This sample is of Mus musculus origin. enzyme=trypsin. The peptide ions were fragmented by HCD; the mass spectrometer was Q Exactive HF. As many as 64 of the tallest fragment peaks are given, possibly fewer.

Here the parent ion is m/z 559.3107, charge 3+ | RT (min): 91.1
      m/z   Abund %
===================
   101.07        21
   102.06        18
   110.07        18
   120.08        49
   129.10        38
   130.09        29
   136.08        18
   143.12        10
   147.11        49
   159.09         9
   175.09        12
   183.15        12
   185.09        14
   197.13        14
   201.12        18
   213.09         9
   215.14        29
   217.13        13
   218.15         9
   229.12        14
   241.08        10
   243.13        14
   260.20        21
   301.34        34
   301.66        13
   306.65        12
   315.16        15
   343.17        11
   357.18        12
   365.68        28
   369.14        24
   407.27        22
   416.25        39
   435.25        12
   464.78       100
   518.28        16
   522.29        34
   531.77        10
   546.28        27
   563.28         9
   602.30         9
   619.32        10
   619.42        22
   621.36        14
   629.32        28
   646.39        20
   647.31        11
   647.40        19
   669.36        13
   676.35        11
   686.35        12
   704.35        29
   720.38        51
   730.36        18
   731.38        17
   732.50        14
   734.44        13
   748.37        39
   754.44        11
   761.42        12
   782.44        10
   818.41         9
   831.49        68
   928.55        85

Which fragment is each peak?
464.78: y(8)^2, 928.55: y(8), 831.49: y(7), 720.38: a(7), 147.11: y(1), 120.08: Imm-F, 416.25: y(7)^2, 748.37: b(7), 129.10: y(1)-H2O, 522.29: y(4), 130.09: y(1)-NH3, 365.68: b(7)-H2O^2, 629.32: b(6)-H2O, 546.28: b(5), 407.27: y(3), 101.07: Imm-Q, 260.20: y(2), 730.36: b(7)-H2O, 518.28: a(5), 315.16: b(6)-H2O^2, 621.36: y(5), 734.44: y(6), 669.36: int PPLVDF

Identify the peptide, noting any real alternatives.
1. GRFGQTTPPLVDFLK (0.99)

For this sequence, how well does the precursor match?
The error is +0.6 ppm, given a calculated m/z of 559.3104.